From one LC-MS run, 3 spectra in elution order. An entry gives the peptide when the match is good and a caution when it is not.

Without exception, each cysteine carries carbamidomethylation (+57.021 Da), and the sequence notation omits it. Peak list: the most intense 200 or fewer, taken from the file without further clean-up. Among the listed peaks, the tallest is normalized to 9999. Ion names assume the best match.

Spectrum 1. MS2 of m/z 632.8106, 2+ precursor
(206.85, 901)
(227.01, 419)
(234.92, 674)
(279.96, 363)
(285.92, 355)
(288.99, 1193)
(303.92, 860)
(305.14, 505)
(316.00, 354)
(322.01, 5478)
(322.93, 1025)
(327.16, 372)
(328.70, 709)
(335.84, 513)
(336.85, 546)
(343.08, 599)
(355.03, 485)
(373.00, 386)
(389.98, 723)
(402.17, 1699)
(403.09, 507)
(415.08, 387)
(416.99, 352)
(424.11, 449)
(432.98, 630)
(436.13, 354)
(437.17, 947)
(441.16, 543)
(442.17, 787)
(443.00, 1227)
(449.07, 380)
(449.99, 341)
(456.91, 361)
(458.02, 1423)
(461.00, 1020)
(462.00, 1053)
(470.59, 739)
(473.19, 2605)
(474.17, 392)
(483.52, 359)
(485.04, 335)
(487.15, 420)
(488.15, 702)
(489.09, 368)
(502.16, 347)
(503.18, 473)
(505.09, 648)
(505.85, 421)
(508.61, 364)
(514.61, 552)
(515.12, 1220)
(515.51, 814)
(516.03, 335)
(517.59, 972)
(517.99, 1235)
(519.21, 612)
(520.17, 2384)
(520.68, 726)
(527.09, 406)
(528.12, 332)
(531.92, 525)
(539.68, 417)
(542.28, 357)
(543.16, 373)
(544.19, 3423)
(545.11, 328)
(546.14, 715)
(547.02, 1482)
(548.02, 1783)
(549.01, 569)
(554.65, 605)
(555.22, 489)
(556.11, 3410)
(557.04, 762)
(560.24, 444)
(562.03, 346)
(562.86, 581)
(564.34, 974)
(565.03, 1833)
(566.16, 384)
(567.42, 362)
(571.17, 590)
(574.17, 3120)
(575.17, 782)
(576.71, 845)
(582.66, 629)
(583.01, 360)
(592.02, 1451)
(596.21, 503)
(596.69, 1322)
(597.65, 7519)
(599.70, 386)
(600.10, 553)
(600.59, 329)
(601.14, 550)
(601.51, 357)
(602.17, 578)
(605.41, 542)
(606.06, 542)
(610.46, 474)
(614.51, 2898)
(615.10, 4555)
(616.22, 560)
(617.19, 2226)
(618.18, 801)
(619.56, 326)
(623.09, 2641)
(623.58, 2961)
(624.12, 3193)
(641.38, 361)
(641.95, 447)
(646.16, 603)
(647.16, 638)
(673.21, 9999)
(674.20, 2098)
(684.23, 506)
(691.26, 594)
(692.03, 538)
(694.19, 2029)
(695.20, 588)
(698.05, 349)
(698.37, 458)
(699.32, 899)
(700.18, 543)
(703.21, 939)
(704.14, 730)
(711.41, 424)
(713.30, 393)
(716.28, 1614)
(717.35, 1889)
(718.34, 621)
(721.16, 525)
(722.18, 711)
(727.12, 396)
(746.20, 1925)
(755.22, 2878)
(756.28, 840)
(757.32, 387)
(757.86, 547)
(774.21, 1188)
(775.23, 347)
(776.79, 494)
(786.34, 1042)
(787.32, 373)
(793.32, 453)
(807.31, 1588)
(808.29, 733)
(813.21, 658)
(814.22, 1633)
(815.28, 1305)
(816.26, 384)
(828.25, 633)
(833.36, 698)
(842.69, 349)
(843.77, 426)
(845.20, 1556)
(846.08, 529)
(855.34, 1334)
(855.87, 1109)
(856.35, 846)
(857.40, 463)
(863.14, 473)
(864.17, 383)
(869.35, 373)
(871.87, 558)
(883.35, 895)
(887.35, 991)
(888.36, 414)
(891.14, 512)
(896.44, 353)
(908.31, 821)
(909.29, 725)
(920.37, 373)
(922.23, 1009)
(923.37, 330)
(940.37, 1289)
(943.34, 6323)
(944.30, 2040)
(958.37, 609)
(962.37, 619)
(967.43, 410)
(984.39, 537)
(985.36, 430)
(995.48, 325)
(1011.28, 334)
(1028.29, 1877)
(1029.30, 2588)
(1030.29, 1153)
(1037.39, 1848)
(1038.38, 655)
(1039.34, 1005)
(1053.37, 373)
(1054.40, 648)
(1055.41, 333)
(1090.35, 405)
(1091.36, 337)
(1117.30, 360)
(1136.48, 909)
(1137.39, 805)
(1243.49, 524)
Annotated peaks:
943.34	b(9)
322.01	y(2)
624.12	parent-H2O^2
623.09	y(5)
944.30	b(9)+i
694.19	y(6)
1037.39	y(9)
807.31	y(7)
458.02	b(4)
922.23	y(8)
437.17	y(3)
1136.48	y(10)
1137.39	y(10)+i
808.29	y(7)+i
1038.38	y(9)+i
828.25	b(8)
343.08	b(3)
571.17	b(5)
441.16	b(4)-NH3
1090.35	b(10)
713.30	b(7)
1091.36	b(10)+i
923.37	y(8)+i
Best match: KVDDLAADDFR (prob. 95%)

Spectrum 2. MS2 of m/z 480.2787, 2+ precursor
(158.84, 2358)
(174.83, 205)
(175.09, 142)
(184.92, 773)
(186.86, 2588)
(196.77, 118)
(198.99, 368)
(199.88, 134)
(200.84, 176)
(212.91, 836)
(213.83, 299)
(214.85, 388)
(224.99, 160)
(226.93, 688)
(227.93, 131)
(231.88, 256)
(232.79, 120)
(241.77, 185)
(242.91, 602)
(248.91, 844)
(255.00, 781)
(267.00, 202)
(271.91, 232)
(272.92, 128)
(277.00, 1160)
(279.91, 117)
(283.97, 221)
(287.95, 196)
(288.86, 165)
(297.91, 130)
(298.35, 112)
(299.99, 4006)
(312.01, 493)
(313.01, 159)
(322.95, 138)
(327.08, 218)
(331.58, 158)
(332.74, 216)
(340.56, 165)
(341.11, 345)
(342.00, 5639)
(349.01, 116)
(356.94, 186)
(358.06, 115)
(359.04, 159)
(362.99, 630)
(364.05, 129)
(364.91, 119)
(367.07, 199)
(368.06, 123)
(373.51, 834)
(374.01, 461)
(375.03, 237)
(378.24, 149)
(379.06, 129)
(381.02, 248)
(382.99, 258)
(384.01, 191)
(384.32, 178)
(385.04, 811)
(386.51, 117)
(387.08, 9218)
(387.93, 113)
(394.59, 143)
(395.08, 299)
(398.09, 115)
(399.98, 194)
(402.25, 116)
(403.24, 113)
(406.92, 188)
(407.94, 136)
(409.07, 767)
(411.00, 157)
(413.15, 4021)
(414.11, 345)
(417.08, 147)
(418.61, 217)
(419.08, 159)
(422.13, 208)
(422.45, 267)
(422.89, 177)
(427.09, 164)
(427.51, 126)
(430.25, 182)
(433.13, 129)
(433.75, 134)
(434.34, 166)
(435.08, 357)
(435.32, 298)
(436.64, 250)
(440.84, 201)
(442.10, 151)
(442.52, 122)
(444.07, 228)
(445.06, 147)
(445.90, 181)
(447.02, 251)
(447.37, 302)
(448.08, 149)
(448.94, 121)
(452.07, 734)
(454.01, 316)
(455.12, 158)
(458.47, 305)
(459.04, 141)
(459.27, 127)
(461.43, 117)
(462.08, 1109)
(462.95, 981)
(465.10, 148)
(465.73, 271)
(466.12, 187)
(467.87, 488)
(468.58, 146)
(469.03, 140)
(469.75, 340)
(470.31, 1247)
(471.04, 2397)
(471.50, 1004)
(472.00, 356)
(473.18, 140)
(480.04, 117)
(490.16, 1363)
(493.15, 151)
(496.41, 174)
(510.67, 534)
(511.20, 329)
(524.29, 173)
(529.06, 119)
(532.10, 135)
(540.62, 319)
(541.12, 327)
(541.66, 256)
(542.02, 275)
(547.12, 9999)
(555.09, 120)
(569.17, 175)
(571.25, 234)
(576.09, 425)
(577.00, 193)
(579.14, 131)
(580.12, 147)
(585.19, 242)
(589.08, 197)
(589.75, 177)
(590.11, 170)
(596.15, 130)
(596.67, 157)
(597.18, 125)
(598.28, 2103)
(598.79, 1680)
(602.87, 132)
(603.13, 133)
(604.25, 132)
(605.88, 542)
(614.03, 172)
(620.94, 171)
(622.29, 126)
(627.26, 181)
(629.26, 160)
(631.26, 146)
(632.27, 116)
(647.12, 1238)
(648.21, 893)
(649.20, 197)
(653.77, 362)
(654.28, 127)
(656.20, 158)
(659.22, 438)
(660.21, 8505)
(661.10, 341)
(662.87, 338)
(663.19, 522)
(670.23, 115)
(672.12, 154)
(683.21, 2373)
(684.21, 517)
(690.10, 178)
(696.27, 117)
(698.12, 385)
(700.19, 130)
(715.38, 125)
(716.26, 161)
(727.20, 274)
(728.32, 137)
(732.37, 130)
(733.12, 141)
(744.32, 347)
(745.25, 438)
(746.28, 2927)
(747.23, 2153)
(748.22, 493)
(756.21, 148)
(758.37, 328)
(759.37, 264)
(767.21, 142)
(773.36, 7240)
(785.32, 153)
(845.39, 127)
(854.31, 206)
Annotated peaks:
547.12	y(5)
387.08	y(7)^2
660.21	y(6)
773.36	y(7)
413.15	b(4)
299.99	b(3)
186.86	b(2)
471.04	parent-H2O^2
158.84	a(2)
490.16	y(4)
470.31	b(5)
414.11	b(4)+i
661.10	y(6)+i
585.19	b(6)
Best match: SVIIGDSLR (prob. 98%)

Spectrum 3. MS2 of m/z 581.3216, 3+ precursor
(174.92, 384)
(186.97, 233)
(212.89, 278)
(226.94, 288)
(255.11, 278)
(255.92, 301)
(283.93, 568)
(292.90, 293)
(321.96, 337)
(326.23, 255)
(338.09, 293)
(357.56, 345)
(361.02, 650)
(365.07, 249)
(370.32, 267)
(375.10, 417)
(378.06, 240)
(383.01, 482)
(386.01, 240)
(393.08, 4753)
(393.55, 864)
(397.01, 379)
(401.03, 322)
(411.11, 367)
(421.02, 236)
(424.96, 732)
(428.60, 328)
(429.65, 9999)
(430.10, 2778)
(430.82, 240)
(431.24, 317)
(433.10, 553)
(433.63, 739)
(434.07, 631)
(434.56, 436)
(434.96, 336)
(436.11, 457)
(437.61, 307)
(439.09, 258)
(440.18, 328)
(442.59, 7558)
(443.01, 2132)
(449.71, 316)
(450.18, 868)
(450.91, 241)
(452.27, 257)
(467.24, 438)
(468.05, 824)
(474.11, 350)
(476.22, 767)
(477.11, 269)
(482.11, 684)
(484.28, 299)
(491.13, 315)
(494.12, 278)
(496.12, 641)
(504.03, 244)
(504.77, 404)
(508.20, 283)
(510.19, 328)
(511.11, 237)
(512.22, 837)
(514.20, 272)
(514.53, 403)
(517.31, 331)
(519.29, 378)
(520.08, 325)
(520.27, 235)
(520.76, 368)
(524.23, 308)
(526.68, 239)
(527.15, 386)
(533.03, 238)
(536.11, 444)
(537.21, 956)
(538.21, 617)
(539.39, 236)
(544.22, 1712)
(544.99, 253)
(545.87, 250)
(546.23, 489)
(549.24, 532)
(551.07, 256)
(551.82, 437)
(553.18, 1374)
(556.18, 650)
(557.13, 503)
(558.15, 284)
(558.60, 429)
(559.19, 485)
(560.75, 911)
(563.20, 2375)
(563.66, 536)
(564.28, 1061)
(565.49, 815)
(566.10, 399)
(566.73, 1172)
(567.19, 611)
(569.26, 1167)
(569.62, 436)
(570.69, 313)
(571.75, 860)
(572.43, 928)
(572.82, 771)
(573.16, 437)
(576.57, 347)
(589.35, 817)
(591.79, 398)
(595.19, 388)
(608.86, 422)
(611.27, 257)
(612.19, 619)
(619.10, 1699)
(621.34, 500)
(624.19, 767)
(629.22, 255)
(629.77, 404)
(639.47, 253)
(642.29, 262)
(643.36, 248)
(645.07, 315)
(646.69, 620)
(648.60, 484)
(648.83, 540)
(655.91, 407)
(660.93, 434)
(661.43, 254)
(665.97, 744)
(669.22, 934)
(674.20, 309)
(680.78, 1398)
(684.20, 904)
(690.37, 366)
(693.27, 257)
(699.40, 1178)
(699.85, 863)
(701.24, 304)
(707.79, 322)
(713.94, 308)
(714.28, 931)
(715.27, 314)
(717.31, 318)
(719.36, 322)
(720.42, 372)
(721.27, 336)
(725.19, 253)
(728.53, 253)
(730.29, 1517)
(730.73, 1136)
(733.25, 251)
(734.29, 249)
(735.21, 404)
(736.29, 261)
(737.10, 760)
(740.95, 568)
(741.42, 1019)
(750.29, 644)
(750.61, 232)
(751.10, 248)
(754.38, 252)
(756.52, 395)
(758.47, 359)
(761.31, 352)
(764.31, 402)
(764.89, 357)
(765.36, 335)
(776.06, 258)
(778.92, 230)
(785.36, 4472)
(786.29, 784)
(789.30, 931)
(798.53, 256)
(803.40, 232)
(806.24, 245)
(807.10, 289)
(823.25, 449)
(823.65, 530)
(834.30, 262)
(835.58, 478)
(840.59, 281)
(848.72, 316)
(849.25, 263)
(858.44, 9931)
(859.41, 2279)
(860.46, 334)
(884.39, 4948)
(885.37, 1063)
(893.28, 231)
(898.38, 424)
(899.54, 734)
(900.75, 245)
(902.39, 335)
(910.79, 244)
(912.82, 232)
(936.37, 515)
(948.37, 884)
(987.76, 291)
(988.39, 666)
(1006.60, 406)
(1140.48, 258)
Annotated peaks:
429.65	y(8)^2
858.44	y(8)
442.59	b(8)^2
884.39	b(8)
393.08	b(7)^2
785.36	b(7)
859.41	y(8)+i
885.37	b(8)+i
714.28	b(6)
684.20	b(13)^2
786.29	b(7)+i
690.37	y(6)
715.27	b(6)+i
Best match: RVSLEEAVPALMALDK (prob. 35%)

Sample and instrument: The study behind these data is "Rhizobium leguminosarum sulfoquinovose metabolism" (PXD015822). The origin of the sample is Rhizobium cf. leguminosarum. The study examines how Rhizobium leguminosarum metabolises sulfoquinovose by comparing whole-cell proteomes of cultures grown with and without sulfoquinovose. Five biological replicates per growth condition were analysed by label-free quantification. Whole-cell lysates in SDS buffer, acetone precipitation, urea/thiourea resuspension, TCEP reduction, chloroacetamide alkylation, overnight trypsin digestion, C18 StageTip cleanup; label-free DDA on LTQ Orbitrap Elite. Sample conditions: material: whole cell lysate; treatment: sulfoquinovose. The digestion used trypsin. These are CID spectra acquired on LTQ Orbitrap Elite. Fragment tolerance: 0.5 m/z.